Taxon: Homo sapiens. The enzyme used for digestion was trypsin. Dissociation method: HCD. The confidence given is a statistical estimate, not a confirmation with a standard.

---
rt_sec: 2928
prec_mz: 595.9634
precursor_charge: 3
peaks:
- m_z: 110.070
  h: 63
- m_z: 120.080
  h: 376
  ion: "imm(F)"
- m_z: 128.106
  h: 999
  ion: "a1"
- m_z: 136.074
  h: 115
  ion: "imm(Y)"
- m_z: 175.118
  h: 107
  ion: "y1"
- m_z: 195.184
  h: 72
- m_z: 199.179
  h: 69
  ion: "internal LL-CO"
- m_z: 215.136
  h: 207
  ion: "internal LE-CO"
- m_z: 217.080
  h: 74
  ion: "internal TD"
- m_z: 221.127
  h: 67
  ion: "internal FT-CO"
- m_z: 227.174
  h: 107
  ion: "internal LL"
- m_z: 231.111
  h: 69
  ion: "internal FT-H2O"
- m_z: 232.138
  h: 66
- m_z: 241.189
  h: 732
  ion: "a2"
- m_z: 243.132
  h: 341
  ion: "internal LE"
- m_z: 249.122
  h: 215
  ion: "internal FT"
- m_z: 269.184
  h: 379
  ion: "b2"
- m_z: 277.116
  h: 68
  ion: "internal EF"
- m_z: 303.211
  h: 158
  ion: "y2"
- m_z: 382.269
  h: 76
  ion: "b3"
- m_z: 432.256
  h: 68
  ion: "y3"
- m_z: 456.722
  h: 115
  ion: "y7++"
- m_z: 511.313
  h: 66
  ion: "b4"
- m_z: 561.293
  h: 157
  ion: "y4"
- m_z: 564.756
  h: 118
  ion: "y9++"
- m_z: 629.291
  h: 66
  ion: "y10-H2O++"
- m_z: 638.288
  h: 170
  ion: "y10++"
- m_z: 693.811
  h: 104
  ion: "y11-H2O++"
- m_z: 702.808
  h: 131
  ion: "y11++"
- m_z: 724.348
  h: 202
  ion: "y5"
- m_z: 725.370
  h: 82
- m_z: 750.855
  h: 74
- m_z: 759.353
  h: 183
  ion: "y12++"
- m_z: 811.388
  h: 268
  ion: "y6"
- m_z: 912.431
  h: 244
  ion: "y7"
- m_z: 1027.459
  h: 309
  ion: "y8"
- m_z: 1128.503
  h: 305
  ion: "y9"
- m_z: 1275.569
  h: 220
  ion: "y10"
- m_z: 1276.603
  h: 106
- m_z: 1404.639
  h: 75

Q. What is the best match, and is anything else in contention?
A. [Acetyl]-LLLEFTDTSYEEKR 0.99